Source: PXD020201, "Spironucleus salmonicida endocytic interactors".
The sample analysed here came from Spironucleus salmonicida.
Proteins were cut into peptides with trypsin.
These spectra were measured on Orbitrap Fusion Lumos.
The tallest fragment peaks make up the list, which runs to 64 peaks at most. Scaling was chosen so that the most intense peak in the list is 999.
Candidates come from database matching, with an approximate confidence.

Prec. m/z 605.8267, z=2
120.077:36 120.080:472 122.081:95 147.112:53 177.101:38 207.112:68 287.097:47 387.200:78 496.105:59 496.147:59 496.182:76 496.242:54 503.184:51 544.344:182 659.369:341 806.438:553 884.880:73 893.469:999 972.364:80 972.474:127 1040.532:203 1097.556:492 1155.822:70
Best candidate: LGFSFDNGLIK
P(correct): 99%
Cleavages seen: 7 of 10; Protein's organism: Spironucleus salmonicida; Residues the ladder does not order: N7-I10
Peak annotations:
* 893.469 = y8
* 806.438 = y7
* 1097.556 = y10
* 120.080 = immonium F
* 659.369 = y6
* 1040.532 = y9
* 544.344 = y5
* 387.200 = b4-H2O
* 147.112 = y1
* 287.097 = int(DNG)